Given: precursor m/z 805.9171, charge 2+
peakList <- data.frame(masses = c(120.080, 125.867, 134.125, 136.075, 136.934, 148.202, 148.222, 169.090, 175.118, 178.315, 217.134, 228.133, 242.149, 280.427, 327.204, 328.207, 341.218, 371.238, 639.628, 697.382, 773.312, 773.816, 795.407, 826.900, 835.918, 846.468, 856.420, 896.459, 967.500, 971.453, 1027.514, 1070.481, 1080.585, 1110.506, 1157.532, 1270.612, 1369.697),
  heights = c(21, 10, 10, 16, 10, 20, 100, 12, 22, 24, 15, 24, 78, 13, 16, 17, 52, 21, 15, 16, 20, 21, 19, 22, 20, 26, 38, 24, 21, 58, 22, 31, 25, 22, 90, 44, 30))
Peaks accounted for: 175.118 [y1]; 856.420 [y8]; 971.453 [y9]; 1157.532 [y10]; 1270.612 [y11]; 1369.697 [y12]; 242.149 [b2]; 341.218 [b3]; 371.238 [y3-H2O]; 795.407 [b7-NH3]; 228.133 [internal QV]
First choice: LQVLWDGDSAHLTR [90%]
Calculated monoisotopic mass: 1609.8213 Da | Cleavages seen: 6 of 13 | Protein: BY PROTMAP: gi|472581523|gb|EMS19257.1| glycosyltransferase family 31 protein [Rhodosporidium toruloides NP11] gi|647397024|emb|CDR39791.1| RHTO0S04e09538g1_1 [Rhodosporidium toruloides] (FGENESH: predicted gene_1.388, A0A0K3C773) | Taxon: Rhodotorula toruloides | Measured neutral mass: 1609.820 Da | Stretches of unproven order: L1-Q2, G7-T13

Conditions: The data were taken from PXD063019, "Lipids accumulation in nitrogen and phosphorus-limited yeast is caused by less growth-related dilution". Organisms in this study: Yarrowia lipolytica and Rhodotorula toruloides. Conditions of this sample: strain: IFO0880; material: cells; method: label-free data-dependent acquisition, Orbitrap Fusion Lumos. Cleavage enzyme: trypsin. Fragmentation = HCD.